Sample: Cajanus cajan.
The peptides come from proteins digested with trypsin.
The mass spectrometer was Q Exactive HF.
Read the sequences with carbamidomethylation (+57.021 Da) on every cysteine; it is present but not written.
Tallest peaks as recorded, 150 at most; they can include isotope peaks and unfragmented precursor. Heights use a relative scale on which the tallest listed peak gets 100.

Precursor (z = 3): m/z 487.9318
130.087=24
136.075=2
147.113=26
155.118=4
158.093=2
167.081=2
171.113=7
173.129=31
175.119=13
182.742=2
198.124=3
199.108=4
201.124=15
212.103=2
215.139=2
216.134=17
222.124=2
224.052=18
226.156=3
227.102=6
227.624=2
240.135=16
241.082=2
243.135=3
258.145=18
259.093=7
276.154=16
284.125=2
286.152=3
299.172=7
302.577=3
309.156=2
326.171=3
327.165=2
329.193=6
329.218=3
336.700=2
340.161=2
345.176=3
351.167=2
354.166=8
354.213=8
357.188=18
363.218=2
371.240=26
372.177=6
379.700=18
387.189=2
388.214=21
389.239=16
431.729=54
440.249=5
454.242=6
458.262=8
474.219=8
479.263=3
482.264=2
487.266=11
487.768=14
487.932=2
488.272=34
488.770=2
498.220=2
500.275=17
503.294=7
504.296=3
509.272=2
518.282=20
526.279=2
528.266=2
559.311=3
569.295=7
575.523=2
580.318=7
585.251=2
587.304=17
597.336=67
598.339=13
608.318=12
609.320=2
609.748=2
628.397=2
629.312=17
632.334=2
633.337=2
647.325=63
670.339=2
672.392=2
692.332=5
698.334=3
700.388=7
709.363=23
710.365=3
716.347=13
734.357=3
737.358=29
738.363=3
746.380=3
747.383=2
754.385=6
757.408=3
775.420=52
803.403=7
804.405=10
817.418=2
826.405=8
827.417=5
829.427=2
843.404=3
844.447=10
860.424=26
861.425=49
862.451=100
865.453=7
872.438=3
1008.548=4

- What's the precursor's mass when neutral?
  The neutral mass is 1460.774 Da, from (m/z − 1.00728) × 3.

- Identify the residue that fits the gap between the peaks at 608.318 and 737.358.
  Difference 129.040, in line with glutamate (E) (residue mass 129.043).

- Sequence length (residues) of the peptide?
  13 residues in total.

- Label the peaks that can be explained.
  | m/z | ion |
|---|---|
| 175.119 | y1 |
| 371.240 | y3 |
| 597.336 | y5 |
| 299.172 | y5^2 |
| 363.218 | y6^2 |
| 1008.548 | y9 |
| 286.152 | b2 |
| 357.188 | b3 |
| 454.242 | b4 |
| 227.624 | b4^2 |
| 276.154 | b5^2 |
| 608.318 | b6 |
| 737.358 | b7 |
| 865.453 | b8 |
| 158.093 | y1-17 |
| 354.213 | y3-17 |
| 340.161 | b3-17 |
| 329.193 | a3 |
| 580.318 | a6 |
| 709.363 | a7 |
| 487.932 | precursor^3 |
| 284.125 | int. PGE |
| 326.171 | int. EPV |
| 509.272 | int. PPGEK |
| 598.339 | y5 13C |
| 609.320 | b6 13C |
| 710.365 | a7 13C |
| 738.363 | b7 13C |

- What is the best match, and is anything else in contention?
  * REAPPGEKPEPVR (prob. 99%)
Another precursor seems to contribute: LSKEEIEK/2 at m/z 488.27, with y1 147.113, b2 201.124, b3 329.218, y3 389.239, b4 458.262, y4 518.282, b5 587.304, y5 647.325, b6 700.388, y6 775.420, b7 829.427, y7 862.451